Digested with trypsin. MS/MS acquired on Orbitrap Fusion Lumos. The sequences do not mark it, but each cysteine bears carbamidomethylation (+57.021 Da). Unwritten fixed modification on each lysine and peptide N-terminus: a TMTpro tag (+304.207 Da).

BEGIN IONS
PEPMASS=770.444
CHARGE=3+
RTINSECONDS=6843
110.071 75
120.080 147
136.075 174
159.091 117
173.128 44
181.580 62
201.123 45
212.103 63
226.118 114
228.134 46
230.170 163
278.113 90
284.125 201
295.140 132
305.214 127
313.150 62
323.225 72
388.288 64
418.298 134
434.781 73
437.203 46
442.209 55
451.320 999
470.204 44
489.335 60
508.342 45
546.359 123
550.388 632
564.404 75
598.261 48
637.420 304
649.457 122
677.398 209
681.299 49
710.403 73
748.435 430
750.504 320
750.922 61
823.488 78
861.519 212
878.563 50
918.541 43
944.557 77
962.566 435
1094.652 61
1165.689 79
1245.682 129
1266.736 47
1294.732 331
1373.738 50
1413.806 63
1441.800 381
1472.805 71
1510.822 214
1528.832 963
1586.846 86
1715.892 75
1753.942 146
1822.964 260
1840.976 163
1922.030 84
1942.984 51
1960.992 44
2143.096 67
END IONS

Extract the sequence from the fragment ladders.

The neutral mass calculated from the precursor m/z 770.444 and charge 3+ is 2308.310 Da.

y series | from C-terminus | start H2O + H+ (19.018):
y1 451.320: +432.302 = K(+304.21)
y2 550.388: +99.068 = V
y3 649.457: +99.069 = V
y4 750.504: +101.047 = T
y5 878.563: +128.059 = Q
Whole peptide (MH+) minus the last y ion: 1430.75 = a gap that this step does not resolve

b series | from N-terminus | start H+ (1.007):
b1 418.298: +417.291 = L/I with the terminal +304.21
b2 489.335: +71.037 = A
b3 546.359: +57.024 = G
b4 677.398: +131.039 = M
b5 748.435: +71.037 = A
b6 861.519: +113.084 = L/I
b7 962.566: +101.047 = T
b ion 1245.682: +283.116 = a gap, perhaps P + W

Between the cleavages of b 1245.682 and y 878.563, by the precursor mass: 186.08 = W

These steps get as far as LAGMALT[gap 283.116]WQTVVK, leaving the gaps open. Mass does not tell L from I, so L stands for either.

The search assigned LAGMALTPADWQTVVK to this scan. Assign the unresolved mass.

PAD accounts for the 283.116 gap (calc. 283.117).
Total: 2308.311 Da calculated, 2308.310 Da from the precursor.

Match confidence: secure, 99%
Ions assigned:
m/z 451.320: y1
m/z 550.388: y2
m/z 962.566: b7
m/z 748.435: b5
m/z 750.504: y4
m/z 861.519: b6
m/z 677.398: b4
m/z 284.125: int PAD
m/z 418.298: b1
m/z 1245.682: b10
m/z 305.214: cleaved tag
m/z 546.359: b3
m/z 649.457: y3
m/z 159.091: imm. W
m/z 944.557: b7-H2O
m/z 489.335: b2
m/z 878.563: y5
m/z 598.261: int PADWQ
m/z 201.123: int TV
m/z 173.128: int TV-CO
m/z 470.204: int PADW